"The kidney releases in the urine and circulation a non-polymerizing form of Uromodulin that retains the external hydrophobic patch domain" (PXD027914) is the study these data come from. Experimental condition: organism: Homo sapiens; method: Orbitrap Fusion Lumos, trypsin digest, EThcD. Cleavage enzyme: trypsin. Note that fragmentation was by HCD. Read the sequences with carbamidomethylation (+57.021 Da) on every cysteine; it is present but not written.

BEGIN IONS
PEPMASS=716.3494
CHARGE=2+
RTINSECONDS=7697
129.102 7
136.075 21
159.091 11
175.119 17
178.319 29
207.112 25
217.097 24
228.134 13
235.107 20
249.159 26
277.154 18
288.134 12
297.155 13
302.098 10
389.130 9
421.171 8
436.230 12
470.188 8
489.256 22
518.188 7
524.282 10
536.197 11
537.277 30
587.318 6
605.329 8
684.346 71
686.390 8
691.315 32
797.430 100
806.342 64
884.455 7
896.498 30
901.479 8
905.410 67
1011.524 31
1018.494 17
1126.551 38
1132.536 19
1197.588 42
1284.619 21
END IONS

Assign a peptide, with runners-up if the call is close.
FSADDVLFTFNR
Est. probability: 99%

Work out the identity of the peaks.
175.119  y_1
207.112  a_2
217.097  b_2-H2O
235.107  b_2
288.134  b_3-H2O
302.098  internal-ADD
389.130  internal-SADD
421.171  b_4
436.230  y_3
518.188  b_5-H2O
536.197  b_5
537.277  y_4
684.346  y_5
797.430  y_6
896.498  y_7
1011.524  y_8
1126.551  y_9
1197.588  y_10
1284.619  y_11

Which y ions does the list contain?
y1, y3, y4, y5, y6, y7, y8, y9, y10 and y11.

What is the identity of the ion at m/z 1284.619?
m/z 1284.619 is labelled y_11, which refers to the last 11 residues (SADDVLFTFNR), charge 1+.

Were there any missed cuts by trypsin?
There are none.

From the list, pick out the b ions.
b2, b4 and b5.